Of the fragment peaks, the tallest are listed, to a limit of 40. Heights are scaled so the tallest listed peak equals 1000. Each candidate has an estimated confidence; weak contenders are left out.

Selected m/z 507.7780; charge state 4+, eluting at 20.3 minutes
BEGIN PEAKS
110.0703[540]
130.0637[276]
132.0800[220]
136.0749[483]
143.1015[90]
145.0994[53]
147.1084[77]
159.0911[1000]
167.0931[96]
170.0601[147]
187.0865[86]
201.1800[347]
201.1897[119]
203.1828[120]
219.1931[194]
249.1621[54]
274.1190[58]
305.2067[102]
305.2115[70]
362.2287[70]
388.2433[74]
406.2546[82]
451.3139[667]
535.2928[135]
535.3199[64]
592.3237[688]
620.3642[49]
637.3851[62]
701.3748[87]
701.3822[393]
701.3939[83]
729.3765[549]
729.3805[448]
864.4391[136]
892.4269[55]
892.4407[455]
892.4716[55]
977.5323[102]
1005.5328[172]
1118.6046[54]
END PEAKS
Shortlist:
- (itraq8)-TEGHYIIASDWK(itraq8): secure, 99%
Modified residues: an iTRAQ 8-plex tag on the N-terminus and an iTRAQ 8-plex tag on K12
Formula: C79[13C]14H142N22[15N]2O26
Intensity explained: 65%
Taxon: Arachis hypogaea
Precursor neutral mass: 2027.083 Da
Residues the ladder does not order: A8-D10
Peak annotations:
  159.0911 immonium W
  592.3237 b3
  451.3139 y1
  110.0703 immonium H
  136.0749 immonium Y
  892.4407 b5
  729.3805 b4
  701.3822 a4
  1005.5328 b6
  864.4391 a5
  535.2928 b2
  977.5323 a6
  406.2546 b1
  305.2115 cleaved tag
  637.3851 y2
  892.4716 y5-H2O
  1118.6046 b7
  620.3642 y2-NH3

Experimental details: Organism(s): Arachis hypogaea. Proteomic identification and quantitation of peanut shells under different treatment conditions. Samples were iTRAQ-labelled, pooled into two multiplexed sets, and each set was separated into high-pH reversed-phase fractions analysed by LC-MS/MS. Sample details: run type: fraction series; material: shell; extract: high-pH reversed-phase peptide fraction; itraq channels: mixed treatment conditions. The protease here was trypsin. Instrument of acquisition: TripleTOF 5600.